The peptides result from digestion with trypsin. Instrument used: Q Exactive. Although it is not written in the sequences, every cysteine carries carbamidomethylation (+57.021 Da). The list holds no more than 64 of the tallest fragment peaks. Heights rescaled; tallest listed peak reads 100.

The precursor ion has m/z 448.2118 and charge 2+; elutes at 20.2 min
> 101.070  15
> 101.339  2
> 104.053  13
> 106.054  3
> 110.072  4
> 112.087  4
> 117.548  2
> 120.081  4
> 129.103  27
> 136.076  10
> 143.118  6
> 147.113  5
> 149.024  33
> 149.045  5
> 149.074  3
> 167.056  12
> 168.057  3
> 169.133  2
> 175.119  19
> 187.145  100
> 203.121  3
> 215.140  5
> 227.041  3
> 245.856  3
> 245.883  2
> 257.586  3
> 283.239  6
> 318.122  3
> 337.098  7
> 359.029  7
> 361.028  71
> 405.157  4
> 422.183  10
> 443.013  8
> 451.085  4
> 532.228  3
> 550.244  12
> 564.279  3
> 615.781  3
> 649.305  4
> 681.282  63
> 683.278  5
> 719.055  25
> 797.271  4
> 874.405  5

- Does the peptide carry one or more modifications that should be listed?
  Modifications to report: none.

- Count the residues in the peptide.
  7 residues in total.

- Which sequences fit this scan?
  - TIMQSCR: fairly high, 95%

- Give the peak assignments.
  Imm-Q at 101.07, Imm-M at 104.05, Imm-R-17 at 112.09, y1 at 175.12, a2 at 187.15, b2 at 215.14, y2-17 at 318.12, y3-17 at 405.16, y3 at 422.18, y4-18 at 532.23, y4 at 550.24, y5 at 681.28

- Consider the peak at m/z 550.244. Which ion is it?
  m/z 550.244 represents y4, namely the last 4 residues (QSCR), charge 1+.

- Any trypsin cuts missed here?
  None present.